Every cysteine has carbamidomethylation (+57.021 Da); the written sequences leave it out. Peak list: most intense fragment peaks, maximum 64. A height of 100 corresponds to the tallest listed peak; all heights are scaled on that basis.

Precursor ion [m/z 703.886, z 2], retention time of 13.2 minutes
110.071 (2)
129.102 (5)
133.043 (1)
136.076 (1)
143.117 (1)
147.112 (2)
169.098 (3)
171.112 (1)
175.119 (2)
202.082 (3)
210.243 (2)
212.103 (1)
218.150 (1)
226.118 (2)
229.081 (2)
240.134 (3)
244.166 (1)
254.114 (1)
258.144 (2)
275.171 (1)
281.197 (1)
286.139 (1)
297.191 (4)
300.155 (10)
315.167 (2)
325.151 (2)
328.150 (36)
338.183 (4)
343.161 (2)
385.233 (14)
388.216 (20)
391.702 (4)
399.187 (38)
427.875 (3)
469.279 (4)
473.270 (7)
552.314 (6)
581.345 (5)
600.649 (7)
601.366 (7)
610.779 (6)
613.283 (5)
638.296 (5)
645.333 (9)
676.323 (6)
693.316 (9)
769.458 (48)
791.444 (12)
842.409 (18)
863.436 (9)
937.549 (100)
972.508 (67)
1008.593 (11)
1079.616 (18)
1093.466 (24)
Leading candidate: [Acetyl]-ADVAAPAPAKSPAAK
Reliability: 0.99
Formula: C62H103N17O20
Calculated mass: 1405.7565 Da
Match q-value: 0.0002
Taxon: Chlamydomonas reinhardtii
Stretches of unproven order: A1-D2, P6-A7, P8-A9, S11-A13
Marked peaks:
147.112,y1
218.150,y2
473.270,y5
601.366,y6
769.458,y8
385.233,y8++
937.549,y10
469.279,y10++
1008.593,y11
1079.616,y12
229.081,b2
328.150,b3
399.187,b4
129.102,y1-H2O
581.345,y13-NH3++
300.155,a3
143.117,int VA-CO
169.098,int AP
171.112,int VA
240.134,int AAP
286.139,int DVA
297.191,int PAK
552.314,int PAPAKS

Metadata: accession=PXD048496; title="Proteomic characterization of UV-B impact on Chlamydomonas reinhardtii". Derived from Chlamydomonas reinhardtii. Cells disrupted with glass beads; membrane-enriched pellet solubilized in SDS/Laemmli, stacked in NuPAGE gel, in-gel trypsin digestion; nanoLC-MS/MS on a C18 column with 120-min gradient, Q Exactive HF, label-free. Experimental condition: material: cells, membrane-enriched pellet; treatment: UV-B; time: 16 h; medium: High Salt Medium. Proteins were cut into peptides with trypsin. Acquisition was done on Q Exactive HF.